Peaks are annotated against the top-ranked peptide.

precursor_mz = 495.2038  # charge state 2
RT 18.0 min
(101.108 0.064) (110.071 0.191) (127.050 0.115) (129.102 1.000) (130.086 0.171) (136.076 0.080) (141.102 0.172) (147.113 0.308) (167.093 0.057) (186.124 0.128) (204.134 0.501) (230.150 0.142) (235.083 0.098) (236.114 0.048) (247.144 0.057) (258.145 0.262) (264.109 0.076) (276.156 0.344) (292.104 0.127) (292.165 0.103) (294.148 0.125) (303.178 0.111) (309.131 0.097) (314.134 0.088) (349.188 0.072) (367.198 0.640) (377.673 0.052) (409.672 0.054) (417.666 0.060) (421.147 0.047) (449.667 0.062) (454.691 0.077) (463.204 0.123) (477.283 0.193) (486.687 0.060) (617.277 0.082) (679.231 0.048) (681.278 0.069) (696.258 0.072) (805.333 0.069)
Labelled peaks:
101.108,imm K
110.071,imm H
129.102,y1-H2O+
130.086,y1-NH3+
147.113,y1+
230.150,y2-CH4SO+
292.104,b2-NH3+
294.148,y2+
309.131,b2+
377.673,y6-CH4SO++
409.672,y6++
421.147,b3-NH3+
463.204,parent-CH4SO++
486.687,parent-NH3++
617.277,y5-CH4SO+
679.231,b5-NH3+
681.278,y5+
696.258,b5+
Possible peptides: {"[Carbamidomethyl]-NHEEEM[Oxidation]K": "80%", "NH[Carbamidomethyl]EEEM[Oxidation]K": "5%"}
Positional isomers that this scan does not fully resolve.
Precursor neutral mass: 988.393 Da

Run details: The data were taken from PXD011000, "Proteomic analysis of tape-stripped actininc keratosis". Sample source (organism): Homo sapiens. Conditions of this sample: material: skin stratum corneum (tape strip); clinical group: actinic keratosis lesion. Enzyme used for proteolysis: trypsin. Mass spectrometer Q Exactive, fragmentation HCD.